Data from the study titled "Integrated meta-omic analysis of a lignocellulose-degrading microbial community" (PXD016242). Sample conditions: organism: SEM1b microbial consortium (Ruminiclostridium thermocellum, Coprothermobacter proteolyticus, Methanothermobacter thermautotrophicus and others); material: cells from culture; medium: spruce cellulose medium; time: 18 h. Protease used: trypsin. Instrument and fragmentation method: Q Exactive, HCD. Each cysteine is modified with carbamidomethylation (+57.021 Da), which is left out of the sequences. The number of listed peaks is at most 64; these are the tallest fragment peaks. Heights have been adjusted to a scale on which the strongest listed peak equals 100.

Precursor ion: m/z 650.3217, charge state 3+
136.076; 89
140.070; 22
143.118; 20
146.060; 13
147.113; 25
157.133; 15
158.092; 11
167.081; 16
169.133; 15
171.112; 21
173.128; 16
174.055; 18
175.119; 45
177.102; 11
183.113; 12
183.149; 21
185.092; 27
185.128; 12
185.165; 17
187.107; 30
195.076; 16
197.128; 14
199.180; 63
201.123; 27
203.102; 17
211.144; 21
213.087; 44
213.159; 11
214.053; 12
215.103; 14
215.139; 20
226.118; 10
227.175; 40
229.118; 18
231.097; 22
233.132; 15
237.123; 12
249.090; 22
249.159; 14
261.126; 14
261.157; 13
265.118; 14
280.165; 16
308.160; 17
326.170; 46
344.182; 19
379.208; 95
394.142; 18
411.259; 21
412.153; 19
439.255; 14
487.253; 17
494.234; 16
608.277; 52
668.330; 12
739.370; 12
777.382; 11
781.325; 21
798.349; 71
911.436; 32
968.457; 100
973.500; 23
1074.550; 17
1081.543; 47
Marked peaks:
175.119,y1
379.208,y3
494.234,y4
608.277,y5
798.349,y6
911.436,y7
968.457,y8
1081.543,y9
231.097,b2
344.182,b3
158.092,y1-NH3
781.325,y6-NH3
213.087,b2-H2O
326.170,b3-H2O
439.255,b4-H2O
203.102,a2
143.118,LG-CO internal
171.112,LG internal
197.128,TL-H2O internal
199.180,LI-CO internal
215.139,TL internal
227.175,LI internal
233.132,M(ox)L-CO internal
237.123,YT-CO internal
249.090,TM(ox) internal
261.126,M(ox)L internal
265.118,YT internal
394.142,YTM(ox)-H2O internal
412.153,YTM(ox) internal
136.076,imm. Y
Candidates:
  ETLIYTM(ox)LGLW(kyn)NDGFR, 90%
Formula: C88H133N21O27S; Monoisotopic mass: 1947.9400 Da; Intensity explained: 64%; Bonds covered: 10 of 15; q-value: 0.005; Species: Thermoclostridium stercorarium; Measured neutral mass: 1947.943 Da; Order taken from the database: E1-T2, I4-M7, G14-F15